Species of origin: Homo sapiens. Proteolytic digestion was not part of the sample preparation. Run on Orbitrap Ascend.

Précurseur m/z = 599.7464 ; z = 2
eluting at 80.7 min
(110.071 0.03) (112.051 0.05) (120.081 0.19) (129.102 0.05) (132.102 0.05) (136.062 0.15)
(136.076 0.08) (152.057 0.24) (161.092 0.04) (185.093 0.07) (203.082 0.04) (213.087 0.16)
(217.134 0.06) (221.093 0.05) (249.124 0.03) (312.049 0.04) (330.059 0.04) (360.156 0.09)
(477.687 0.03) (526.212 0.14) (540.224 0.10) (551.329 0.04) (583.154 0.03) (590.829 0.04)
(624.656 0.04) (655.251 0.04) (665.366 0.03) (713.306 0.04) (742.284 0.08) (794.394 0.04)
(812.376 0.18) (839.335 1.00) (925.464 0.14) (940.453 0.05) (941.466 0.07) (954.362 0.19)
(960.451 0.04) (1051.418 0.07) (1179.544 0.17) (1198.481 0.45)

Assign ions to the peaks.
120.08: imm F, 185.09: int(PS), 213.09: int(PD), 217.13: a2, 360.16: b3, 477.69: y8 2+, 526.21: y9 2+, 540.22: y4, 655.25: y5, 742.28: y6, 839.34: y7, 954.36: y8, 1051.42: y9, 1198.48: p

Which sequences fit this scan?
FPDPSDFDRC
Conf.: confident

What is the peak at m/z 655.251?
The peak at m/z 655.251 is y5: the last 5 residues (DFDRC), charge 1+.

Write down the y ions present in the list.
y4, y5, y6, y7, y8 and y9.

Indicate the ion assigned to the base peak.
The identity of the m/z 839.335 peak is y7: the last 7 residues (PSDFDRC), charge 1+.

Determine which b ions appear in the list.
b3.